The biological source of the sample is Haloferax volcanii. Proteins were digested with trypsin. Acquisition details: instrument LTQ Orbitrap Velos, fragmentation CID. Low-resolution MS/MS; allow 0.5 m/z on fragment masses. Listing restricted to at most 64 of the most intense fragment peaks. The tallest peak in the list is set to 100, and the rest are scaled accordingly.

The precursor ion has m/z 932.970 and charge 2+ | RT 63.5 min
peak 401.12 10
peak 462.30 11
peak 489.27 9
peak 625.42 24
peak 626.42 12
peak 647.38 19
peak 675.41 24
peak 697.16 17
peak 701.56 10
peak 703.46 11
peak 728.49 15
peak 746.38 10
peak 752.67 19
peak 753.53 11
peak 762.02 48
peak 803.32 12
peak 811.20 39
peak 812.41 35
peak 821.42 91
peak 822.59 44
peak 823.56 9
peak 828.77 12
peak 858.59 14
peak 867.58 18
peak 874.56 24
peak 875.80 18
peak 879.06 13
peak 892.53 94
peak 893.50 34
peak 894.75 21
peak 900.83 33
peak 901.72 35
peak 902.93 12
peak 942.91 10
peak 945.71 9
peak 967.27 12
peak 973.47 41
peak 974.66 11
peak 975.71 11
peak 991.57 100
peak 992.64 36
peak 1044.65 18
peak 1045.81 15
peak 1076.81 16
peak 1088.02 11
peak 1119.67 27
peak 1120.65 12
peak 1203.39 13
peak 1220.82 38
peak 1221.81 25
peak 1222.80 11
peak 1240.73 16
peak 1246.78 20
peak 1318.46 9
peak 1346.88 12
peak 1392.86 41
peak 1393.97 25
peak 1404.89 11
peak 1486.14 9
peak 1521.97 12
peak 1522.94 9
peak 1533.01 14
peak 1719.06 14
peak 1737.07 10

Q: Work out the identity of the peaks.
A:
991.57 y9
892.53 y8
821.42 y7
822.59 y7 13C
1392.86 y13
973.47 b9
811.20 y15 2+
1220.82 y11
992.64 y9 13C
893.50 y8 13C
1119.67 y10
1221.81 y11 13C
1393.97 y13 13C
625.42 y5
874.56 b8
1044.65 b10
867.58 y16 2+
697.16 y13 2+
1240.73 b12
728.49 b7-H2O
1719.06 b16
1533.01 b14
626.42 y5 13C
1521.97 y14
1120.65 y10 13C
462.30 y4
974.66 b9 13C
746.38 b7
1522.94 y14 13C

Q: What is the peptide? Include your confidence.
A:
1. MLVEGDTKVAPVYEGEK [0.99]